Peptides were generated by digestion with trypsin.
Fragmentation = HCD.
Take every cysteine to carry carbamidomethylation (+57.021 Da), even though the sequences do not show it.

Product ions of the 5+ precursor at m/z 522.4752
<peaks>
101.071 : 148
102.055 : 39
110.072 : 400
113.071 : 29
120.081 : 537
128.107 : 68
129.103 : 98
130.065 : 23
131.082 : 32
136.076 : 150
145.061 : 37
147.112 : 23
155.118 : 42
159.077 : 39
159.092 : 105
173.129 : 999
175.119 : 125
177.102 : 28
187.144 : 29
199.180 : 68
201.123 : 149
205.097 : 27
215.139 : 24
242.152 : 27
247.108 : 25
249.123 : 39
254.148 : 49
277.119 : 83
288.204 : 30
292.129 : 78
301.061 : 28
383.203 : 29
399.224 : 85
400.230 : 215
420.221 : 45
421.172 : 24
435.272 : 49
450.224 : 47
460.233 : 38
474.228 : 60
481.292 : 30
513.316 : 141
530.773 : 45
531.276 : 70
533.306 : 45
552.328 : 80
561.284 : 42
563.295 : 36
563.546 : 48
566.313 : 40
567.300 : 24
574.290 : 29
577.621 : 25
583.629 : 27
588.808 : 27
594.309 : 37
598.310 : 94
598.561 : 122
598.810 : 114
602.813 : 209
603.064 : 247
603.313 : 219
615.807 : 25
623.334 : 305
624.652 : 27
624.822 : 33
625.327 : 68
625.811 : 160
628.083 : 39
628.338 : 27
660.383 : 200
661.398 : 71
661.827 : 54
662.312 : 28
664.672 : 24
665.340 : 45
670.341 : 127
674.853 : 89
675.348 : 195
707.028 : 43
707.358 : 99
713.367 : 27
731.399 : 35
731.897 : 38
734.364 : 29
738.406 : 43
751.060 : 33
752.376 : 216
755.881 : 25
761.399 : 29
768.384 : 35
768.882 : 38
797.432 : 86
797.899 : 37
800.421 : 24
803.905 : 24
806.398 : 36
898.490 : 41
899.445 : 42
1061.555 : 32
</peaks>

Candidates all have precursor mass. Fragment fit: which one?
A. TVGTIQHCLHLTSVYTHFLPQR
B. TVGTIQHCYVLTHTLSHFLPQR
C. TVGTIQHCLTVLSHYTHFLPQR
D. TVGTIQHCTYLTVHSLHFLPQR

Choose A, TVGTIQHCLHLTSVYTHFLPQR. Counting the matched b and y ions gives 15 for A, 11 for B, 12 for C and 10 for D.

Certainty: 99%
Marked peaks:
- 101.071: imm Q
- 110.072: imm H
- 120.081: imm F
- 131.082: int(GT-CO)
- 136.076: imm Y
- 159.077: int(GT)
- 173.129: a2
- 175.119: y1
- 187.144: int(TI-CO)
- 201.123: b2
- 215.139: int(TI)
- 242.152: int(IQ)
- 383.203: y3-NH3
- 399.224: y6²⁺
- 400.230: y3
- 513.316: y4
- 531.276: y8²⁺
- 574.290: b10²⁺
- 624.652: y15³⁺
- 660.383: y5
- 670.341: y16³⁺
- 674.853: y11²⁺
- 731.399: y12²⁺
- 731.897: y12²⁺ M+1
- 797.432: y6
- 898.490: y7
- 1061.555: y8